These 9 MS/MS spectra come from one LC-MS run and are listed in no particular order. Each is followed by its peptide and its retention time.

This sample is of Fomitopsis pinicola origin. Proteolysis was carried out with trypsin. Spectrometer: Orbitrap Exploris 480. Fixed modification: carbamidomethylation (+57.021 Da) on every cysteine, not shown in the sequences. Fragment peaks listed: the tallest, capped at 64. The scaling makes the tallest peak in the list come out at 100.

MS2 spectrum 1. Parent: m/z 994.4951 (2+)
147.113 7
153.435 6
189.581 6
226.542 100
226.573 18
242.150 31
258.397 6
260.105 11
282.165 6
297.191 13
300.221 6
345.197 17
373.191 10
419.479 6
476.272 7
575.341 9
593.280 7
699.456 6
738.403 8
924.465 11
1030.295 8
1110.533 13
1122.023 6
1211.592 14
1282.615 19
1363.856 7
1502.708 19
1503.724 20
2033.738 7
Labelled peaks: b3 (242.150), y13 (1502.708), a4 (345.197), y10 (1211.592), y9 (1110.533), int AGM (260.105), y8 (924.465), b4 (373.191), y5 (575.341), y6 (738.403), y1 (147.113), y4 (476.272)
Plausible peptides: {"IAGMLGYATWADYVTEVK": "99%"}
Eluted at 97.0 min

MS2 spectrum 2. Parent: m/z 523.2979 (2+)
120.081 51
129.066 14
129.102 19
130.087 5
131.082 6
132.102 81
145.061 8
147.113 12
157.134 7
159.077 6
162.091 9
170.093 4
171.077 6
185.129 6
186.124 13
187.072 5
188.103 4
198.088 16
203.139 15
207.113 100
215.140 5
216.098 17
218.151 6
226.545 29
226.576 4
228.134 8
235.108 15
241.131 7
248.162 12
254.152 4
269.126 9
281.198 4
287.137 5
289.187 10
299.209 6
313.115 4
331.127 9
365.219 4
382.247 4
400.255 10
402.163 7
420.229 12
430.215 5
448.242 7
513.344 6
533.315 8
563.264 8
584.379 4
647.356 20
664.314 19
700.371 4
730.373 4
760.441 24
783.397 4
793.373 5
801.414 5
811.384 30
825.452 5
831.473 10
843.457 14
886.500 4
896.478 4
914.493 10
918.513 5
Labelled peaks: y1 (132.102), y2 (203.139), b9 (843.457), b2 (186.124), b10 (914.493), b4 (400.255), int ADSG (331.127), b3 (299.209), y2-H2O (185.129), b5 (513.344), b9-H2O (825.452), b6 (584.379), b10-H2O (896.478), a10 (886.500), b4-H2O (382.247), b3-H2O (281.198)
Plausible peptides: {"GKITIADSGAI": "99%"}
Apparently also in the isolation window: AGSALNLMAAK (2+, m/z 523.79): b2 (129.066), y1 (147.113), b3 (216.098), y2 (218.151), b4 (287.137), y3 (289.187), y4 (420.229), y5 (533.315), y6 (647.356), y7 (760.441), y8 (831.473), y9 (918.513)
Eluted at 42.4 min

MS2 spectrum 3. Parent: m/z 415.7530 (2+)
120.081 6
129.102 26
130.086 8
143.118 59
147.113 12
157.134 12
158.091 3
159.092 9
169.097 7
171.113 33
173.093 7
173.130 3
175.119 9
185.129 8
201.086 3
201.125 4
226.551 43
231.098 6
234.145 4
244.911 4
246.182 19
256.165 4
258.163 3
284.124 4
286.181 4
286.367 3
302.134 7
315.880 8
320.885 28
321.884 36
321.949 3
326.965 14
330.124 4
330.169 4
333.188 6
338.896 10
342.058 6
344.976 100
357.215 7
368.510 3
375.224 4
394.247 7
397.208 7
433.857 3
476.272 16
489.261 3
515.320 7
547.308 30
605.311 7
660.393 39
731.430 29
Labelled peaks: a2 (143.118), y6 (660.393), b2 (171.113), y5 (547.308), y7 (731.430), y1-H2O (129.102), y2 (246.182), y4 (476.272), y1 (147.113), y1-NH3 (130.086), y3-H2O (357.215), int ATE (302.134), int ATE-H2O (284.124), int ALA (256.165), y3 (375.224)
Plausible peptides: {"VALATEVK": "99%"}
Eluted at 24.1 min

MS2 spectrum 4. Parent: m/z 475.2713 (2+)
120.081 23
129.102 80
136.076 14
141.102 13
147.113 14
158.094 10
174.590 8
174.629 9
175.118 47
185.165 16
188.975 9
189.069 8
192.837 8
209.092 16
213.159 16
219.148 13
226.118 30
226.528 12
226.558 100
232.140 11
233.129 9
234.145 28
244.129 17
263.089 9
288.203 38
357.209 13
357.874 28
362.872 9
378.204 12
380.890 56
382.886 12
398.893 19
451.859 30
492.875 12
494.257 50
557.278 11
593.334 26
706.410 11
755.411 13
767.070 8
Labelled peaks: y1-H2O (129.102), y4 (494.257), b2-H2O (226.118), y5 (593.334), imm F (120.081), b2 (244.129), y1 (147.113), b3 (357.209), y6 (706.410)
Plausible peptides: {"KDIVFEAK": "95%"}
Eluted at 18.9 min

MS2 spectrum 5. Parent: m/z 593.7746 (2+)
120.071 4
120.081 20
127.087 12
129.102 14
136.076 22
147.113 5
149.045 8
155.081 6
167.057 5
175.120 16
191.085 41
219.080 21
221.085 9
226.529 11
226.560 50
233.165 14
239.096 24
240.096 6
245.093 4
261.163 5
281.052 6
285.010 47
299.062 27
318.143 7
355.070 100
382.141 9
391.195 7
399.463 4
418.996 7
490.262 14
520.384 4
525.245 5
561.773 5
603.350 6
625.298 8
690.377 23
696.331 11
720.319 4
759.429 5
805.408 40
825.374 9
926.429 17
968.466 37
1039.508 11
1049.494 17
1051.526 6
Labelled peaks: a2 (191.085), y7 (805.408), y8 (968.466), y6 (690.377), imm Y (136.076), b2 (219.080), y1 (175.120), y4 (490.262), y9 (1039.508), b3 (382.141), y3 (391.195), b3-CH4SO (318.143), b2-CH4SO (155.081), y5 (603.350), parent-CH4SO^2+ (561.773)
Plausible peptides: {"M(+15.99)AYDSIVSER": "99%"}
Apparently also in the isolation window: IFTEAGETYR (2+, m/z 593.79): y5 (625.298), y6 (696.331), y7 (825.374), y8 (926.429)
Eluted at 34.7 min

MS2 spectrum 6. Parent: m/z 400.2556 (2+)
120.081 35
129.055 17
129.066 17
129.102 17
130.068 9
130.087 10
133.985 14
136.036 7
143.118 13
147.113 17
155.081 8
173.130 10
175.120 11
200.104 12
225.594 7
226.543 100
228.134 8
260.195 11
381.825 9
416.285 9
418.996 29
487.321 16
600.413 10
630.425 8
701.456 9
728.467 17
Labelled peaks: y1-H2O (129.102), y1 (147.113), b2 (129.066), y8 (728.467), y5 (487.321), b3 (200.104), y2 (260.195), y1-NH3 (130.087), y6 (600.413), y4 (416.285), int AGV (228.134)
Plausible peptides: {"AGALAGVLK": "99%"}
Eluted at 37.3 min

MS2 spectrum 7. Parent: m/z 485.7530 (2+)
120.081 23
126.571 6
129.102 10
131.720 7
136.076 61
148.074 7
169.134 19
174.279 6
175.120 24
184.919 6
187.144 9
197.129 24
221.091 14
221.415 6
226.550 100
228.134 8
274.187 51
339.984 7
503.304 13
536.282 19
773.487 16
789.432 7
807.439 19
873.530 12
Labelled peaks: imm Y (136.076), y2 (274.187), y1 (175.120), imm F (120.081), y7 (807.439), y4 (536.282), b2 (221.091), y7-H2O (789.432)
Plausible peptides: {"YGTIFDVR": "99%"}
Eluted at 57.8 min

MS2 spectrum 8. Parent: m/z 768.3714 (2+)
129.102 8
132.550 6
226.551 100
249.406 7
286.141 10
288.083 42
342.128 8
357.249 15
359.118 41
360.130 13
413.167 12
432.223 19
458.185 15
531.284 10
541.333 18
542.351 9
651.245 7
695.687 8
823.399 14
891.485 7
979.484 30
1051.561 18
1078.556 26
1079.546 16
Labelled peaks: b3 (288.083), b4 (359.118), y9 (979.484), y10 (1078.556), y4 (432.223), b5 (458.185), y7 (823.399), y5 (531.284), int DAV (286.141), y1-H2O (129.102)
Plausible peptides: {"DGDAVVGVEYVNNGK": "99%"}
Eluted at 49.0 min

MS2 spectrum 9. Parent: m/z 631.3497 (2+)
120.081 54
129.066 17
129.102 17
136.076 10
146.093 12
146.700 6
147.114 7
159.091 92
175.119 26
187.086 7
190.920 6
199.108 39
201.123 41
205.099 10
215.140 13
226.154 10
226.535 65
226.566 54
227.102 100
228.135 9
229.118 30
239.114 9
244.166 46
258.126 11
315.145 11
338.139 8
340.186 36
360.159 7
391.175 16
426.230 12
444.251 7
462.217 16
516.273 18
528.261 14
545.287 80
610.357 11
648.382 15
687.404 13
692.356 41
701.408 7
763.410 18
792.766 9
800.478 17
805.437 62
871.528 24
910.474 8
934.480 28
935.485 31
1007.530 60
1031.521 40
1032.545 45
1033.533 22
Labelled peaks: imm W (159.091), imm F (120.081), y2 (244.166), y8 (871.528), y7 (800.478), y1-H2O (129.102), b4 (462.217), b3 (391.175), y6 (687.404), int GWA (315.145), b2 (205.099), y2-H2O (226.154), y1 (147.114), b2-H2O (187.086)
Plausible peptides: {"FGWAIQTTIPK": "99%"}
Apparently also in the isolation window: VEPELFPCLR (2+, m/z 630.33): y1 (175.119), b2 (229.118), y4 (545.287), y5 (692.356), y6 (805.437), y7 (934.480)
Eluted at 72.4 min